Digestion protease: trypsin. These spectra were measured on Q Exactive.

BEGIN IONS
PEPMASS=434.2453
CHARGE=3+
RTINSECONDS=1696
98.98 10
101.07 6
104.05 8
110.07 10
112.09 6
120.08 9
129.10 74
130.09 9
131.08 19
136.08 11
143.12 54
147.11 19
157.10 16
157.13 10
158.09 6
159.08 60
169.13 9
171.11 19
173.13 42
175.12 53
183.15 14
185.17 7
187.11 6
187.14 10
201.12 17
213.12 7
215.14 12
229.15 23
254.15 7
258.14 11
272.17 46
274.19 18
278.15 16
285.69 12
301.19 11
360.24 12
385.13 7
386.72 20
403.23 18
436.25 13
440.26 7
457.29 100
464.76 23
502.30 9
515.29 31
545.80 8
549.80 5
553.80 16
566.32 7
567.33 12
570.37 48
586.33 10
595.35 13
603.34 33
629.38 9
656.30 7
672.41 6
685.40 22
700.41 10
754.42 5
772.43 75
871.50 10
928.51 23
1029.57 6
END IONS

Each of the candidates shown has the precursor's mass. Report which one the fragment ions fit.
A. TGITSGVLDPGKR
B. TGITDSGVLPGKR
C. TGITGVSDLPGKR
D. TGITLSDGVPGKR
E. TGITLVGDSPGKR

Candidate C. Count the b and y ions that match: 10 for A, 11 for B, 15 for C, 9 for D and 9 for E.

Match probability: 0.99
Ion assignments: {"112.09": "Imm-R-NH3", "129.10": "internal-GV-CO", "131.08": "a2", "143.12": "internal-GI-CO", "157.10": "internal-GV", "158.09": "y1-NH3", "159.08": "b2", "171.11": "internal-GI", "175.12": "y1", "187.11": "internal-VS", "187.14": "internal-IT-CO", "215.14": "internal-IT", "229.15": "y4++", "254.15": "b3-H2O", "258.14": "internal-TGV", "285.69": "y5++", "360.24": "y3", "386.72": "y7++", "436.25": "y8++", "440.26": "y4-NH3", "457.29": "y4", "464.76": "y9++", "515.29": "y10++", "570.37": "y5", "685.40": "y6", "754.42": "y7-H2O", "772.43": "y7", "871.50": "y8", "1029.57": "y10"}